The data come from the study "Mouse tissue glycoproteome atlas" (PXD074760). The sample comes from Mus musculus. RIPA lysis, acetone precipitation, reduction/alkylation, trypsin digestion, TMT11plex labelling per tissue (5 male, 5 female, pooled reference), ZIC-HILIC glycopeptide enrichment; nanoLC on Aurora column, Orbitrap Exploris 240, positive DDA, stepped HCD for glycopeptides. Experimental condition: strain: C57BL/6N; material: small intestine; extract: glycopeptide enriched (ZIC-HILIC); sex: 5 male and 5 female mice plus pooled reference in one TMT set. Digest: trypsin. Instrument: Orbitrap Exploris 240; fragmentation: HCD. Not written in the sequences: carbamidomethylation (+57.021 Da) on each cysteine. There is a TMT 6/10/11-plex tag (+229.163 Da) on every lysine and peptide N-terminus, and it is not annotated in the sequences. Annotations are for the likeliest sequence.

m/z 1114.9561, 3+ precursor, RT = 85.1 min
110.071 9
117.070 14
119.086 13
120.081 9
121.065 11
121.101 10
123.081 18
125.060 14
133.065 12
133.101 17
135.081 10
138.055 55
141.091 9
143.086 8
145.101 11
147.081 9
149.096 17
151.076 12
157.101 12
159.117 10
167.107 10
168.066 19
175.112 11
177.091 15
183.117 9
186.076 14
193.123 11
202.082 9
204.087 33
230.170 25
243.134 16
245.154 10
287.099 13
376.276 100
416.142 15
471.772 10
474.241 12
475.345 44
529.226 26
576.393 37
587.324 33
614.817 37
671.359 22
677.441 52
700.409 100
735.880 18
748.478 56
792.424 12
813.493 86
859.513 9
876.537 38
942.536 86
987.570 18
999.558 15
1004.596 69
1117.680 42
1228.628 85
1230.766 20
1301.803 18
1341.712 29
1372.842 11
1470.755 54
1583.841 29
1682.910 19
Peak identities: 376.276 is y1; 475.345 is y2; 576.393 is y3; 677.441 is y4; 748.478 is y5; 876.537 is y6; 1004.596 is y7; 1117.680 is y8; 1230.766 is y9; 1301.803 is y10; 1372.842 is y11; 474.241 is b2; 587.324 is b3; 700.409 is b4; 813.493 is b5; 942.536 is b6; 999.558 is b7; 1228.628 is b9; 1341.712 is b10; 1470.755 is b11; 1583.841 is b12; 1682.910 is b13; 859.513 is y6-NH3; 987.570 is y7-NH3; 202.082 is int(SN); 243.134 is int(EL); 287.099 is int(GND); 416.142 is int(EGND); 230.170 is whole tag
Best hit: DELILEGNDIELVSNSAALIQQATTVK
Estimated confidence: 0.99
Mods: only the fixed ones | Theoretical neutral mass: 3341.8336 Da | Precursor mass error: +3.9 ppm | Matched intensity: 68% | Bonds covered: 22 of 26 | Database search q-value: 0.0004 | Precursor neutral mass: 3341.846 Da | Residues whose order the peaks leave open: D1-E2, N8-D9, S14-S16